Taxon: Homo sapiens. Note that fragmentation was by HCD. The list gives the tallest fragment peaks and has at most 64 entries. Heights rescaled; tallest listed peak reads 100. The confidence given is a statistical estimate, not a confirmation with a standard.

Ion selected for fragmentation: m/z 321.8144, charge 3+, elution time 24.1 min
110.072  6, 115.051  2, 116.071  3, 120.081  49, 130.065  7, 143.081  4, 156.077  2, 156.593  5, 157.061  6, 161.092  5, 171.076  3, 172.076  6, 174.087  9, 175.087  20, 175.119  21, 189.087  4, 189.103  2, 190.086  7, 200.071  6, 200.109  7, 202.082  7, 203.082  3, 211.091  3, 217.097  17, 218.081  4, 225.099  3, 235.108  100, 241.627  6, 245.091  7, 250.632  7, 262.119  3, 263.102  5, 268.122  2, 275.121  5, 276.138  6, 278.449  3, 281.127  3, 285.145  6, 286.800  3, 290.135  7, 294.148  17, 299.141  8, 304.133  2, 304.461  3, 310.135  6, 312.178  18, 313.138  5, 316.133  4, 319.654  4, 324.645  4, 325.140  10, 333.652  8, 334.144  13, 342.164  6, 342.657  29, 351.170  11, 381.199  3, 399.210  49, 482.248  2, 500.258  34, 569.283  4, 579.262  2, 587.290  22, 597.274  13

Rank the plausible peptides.
DFNSTSHR - confident

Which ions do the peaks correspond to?
235.11 → a2
120.08 → immonium F
399.21 → y3
500.26 → y4
342.66 → y6-NH3++
587.29 → y5
175.12 → y1
312.18 → y2
294.15 → y5++
351.17 → y6++
174.09 → int NS-CO
202.08 → int NS
250.63 → y4++
200.11 → y3++
245.09 → b2-H2O
241.63 → y4-H2O++
342.16 → y6-H2O++
285.15 → y5-H2O++
110.07 → immonium H
161.09 → int ST-CO
156.59 → y2++
263.10 → b2
569.28 → y5-H2O
189.09 → int ST
225.10 → int SH
381.20 → y3-H2O
171.08 → int ST-H2O
262.12 → int FN
482.25 → y4-H2O

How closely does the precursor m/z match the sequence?
The calculated m/z is 321.8141, so the error is +0.8 ppm.